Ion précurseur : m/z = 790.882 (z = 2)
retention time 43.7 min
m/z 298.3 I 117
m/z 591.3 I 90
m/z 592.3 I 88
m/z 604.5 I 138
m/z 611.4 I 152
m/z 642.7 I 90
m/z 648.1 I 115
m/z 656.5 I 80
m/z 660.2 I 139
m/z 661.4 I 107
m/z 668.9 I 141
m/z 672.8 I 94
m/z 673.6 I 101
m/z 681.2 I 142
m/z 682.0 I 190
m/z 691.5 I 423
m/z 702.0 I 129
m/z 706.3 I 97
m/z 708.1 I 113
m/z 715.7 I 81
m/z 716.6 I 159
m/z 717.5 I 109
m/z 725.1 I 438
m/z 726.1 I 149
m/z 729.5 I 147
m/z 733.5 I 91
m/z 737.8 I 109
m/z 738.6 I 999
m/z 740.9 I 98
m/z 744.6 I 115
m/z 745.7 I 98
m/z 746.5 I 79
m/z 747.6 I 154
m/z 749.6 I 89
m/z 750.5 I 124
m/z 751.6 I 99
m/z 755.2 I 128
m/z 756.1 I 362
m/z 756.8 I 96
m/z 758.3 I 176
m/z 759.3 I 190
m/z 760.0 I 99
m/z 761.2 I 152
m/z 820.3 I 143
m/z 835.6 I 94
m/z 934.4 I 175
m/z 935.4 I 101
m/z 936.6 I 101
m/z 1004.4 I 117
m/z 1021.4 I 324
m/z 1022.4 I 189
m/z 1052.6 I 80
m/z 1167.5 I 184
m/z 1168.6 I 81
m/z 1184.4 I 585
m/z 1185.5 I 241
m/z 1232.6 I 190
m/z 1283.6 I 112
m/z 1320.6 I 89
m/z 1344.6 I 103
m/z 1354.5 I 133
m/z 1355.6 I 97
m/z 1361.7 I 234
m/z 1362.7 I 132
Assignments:
b(3): 298.3
y(5): 591.3
y(6): 706.3
b(13)++: 725.1
b(7): 761.2
y(7): 820.3
y(8): 934.4
y(8) iso1: 935.4
y(9)-NH3: 1004.4
y(9): 1021.4
y(9) iso1: 1022.4
y(10): 1184.4
y(10) iso1: 1185.5
b(11): 1232.6
y(11): 1283.6
b(12)-NH3: 1344.6
y(12): 1354.5
y(12) iso1: 1355.6
b(12): 1361.7
b(12) iso1: 1362.7
Potential peptides:
1. ILAVYSNNDNKESN: near certain
PTMs: none
Elemental formula: C66H105N19O26
Bond coverage: 11 of 13
Protein: Interference hedgehog (ihog, Q9VM64)
Position in protein: 550-563
Taxon: Drosophila melanogaster
Precursor neutral mass: 1579.749 Da
Order taken from the database: N10-K11

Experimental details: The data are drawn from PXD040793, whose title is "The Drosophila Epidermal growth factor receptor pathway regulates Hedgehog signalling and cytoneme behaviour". The sample analysed here came from Drosophila melanogaster. The sample: material: whole larvae; genotype: act-Gal4, Gal80ts > UAS-Ihog-RFP; treatment: RFP-Trap pull-down of Ihog-RFP; time: 18 h transgene expression; extract: RFP-Trap immunoprecipitate. Digestion: trypsin. Fragmentation: CID; instrument: LTQ Orbitrap Velos. Fragment m/z values are accurate only to about 0.5.